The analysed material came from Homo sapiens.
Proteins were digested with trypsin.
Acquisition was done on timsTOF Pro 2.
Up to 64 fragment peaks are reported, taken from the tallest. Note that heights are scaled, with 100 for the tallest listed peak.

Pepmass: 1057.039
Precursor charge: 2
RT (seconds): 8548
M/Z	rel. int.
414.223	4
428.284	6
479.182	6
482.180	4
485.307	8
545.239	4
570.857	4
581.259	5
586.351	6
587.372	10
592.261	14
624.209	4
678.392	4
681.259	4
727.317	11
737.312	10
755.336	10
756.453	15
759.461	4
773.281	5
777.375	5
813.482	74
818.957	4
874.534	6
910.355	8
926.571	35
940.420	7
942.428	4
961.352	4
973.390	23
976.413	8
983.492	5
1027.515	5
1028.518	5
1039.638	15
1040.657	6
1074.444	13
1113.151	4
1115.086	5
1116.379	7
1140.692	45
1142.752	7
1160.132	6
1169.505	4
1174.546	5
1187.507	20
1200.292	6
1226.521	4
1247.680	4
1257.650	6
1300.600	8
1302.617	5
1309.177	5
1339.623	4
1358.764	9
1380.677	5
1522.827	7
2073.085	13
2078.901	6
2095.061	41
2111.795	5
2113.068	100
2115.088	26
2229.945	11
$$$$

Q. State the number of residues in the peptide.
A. It contains 19 residues.

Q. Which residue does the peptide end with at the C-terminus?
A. Lysine, K.

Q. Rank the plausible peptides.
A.
  ISFDEYW(diox)TLIGGITGPIAK (probable)

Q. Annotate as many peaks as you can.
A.
y4 428.28
y5 485.31
y12++ 570.86
y6 586.35
b5 592.26
b6-H2O 737.31
b6 755.34
y8 756.45
y9 813.48
y10 926.57
b7 973.39
y11 1039.64
b8 1074.44
y12 1140.69
b9-H2O 1169.51
b9 1187.51
b10 1300.60
b11-H2O 1339.62
y13 1358.76
precursor 2113.07

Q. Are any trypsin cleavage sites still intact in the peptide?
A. No missed cleavages.

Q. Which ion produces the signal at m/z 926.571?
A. At m/z 926.571: y10, corresponding to the last 10 residues (IGGITGPIAK), charge 1+.

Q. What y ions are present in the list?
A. y4, y5, y6, y8, y9, y10, y11, y12 and y13.

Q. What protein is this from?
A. Protein S100-A16 (S100A16, Q96FQ6), residues 74 to 92.